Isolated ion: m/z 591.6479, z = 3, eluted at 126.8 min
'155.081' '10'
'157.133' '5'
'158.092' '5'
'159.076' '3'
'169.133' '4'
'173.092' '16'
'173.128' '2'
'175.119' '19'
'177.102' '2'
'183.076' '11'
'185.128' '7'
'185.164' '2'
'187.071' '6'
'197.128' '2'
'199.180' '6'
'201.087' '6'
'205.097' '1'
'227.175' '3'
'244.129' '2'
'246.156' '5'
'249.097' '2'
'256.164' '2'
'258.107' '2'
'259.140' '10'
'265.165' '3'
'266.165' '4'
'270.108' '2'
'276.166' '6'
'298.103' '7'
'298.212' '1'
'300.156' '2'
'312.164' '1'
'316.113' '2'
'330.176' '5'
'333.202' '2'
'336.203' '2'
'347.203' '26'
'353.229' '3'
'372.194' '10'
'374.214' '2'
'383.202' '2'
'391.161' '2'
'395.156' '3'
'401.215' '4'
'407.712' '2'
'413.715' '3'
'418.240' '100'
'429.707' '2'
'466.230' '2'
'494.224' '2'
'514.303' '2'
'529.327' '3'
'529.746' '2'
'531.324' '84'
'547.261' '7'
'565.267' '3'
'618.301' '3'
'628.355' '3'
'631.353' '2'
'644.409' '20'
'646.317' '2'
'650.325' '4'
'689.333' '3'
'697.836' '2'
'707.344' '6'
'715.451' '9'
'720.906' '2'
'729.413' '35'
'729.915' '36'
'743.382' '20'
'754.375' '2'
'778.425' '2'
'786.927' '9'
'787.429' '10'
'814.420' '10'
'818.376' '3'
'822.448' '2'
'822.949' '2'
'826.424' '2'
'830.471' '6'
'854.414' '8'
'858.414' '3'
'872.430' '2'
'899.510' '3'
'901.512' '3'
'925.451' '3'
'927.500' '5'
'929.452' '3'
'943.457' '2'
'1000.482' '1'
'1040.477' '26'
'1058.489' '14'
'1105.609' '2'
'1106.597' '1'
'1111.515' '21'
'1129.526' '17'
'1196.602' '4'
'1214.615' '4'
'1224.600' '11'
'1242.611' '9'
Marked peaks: 175.119 y1 +R | 276.166 y2 +T | 347.203 y3 +A | 418.240 y4 +A | 531.324 y5 +I | 266.165 y5++ | 644.409 y6 +L | 715.451 y7 +A | 830.471 y8 +D | 901.512 y9 +A | 631.353 y12++ +RGF | 729.413 y14++ +PV | 786.927 y15++ +D | 822.448 y16++ +A | 201.087 b2 +EA | 316.113 b3 +D | 872.430 b8 | 943.457 b9 +A | 1058.489 b10 +D | 529.746 b10++ | 1129.526 b11 +A | 565.267 b11++ | 1242.611 b12 +L | 158.092 y1-NH3 | 259.140 y2-NH3 | 330.176 y3-NH3 | 401.215 y4-NH3 | 720.906 y14-NH3++ | 183.076 b2-H2O | 298.103 b3-H2O | 395.156 b4-H2O | 494.224 b5-H2O | 650.325 b6-H2O | 707.344 b7-H2O | 854.414 b8-H2O | 925.451 b9-H2O | 1040.477 b10-H2O | 1111.515 b11-H2O | 1224.600 b12-H2O | 173.092 a2 | 1214.615 a12 | 157.133 int AL-CO | 159.076 int AD-CO | 169.133 int PV-CO | 177.102 int GF-CO | 185.128 int AL | 187.071 int AD | 197.128 int PV | 199.180 int LI-CO | 205.097 int GF | 227.175 int LI | 244.129 int AAT | 256.164 int IAA | 258.107 int ADA | 298.212 int ALI | 300.156 int DAL | 353.229 int PVR | 391.161 int GFAD | 628.355 int PVRGFA | 729.915 y14++ isotope | 787.429 y15++ isotope | 822.949 y16++ isotope
Interpretation: EADPVRGFADALIAATR
Est. probability: 99%
Could also be: none in contention
Mods: none | Chemical formula: C77H125N23O25 | Calculated monoisotopic mass: 1771.9217 Da | Mass error: +0.1 ppm | Intensity explained: 82% | Bond coverage: 13 of 16 | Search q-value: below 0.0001 | Source protein: Indole-3-glycerol phosphate synthase (trpC, Q5LRH7) | Location: 35-51 | Precursor neutral mass: 1771.922 Da

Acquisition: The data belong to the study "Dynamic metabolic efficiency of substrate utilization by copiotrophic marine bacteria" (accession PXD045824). Organisms in this study: Alteromonas macleodii and Ruegeria pomeroyi DSS-3. Conditions of this sample: strain: DSS-3; material: cells; medium: glucose + acetate. Enzymatic digestion was performed using trypsin. The instrument used was Orbitrap Fusion.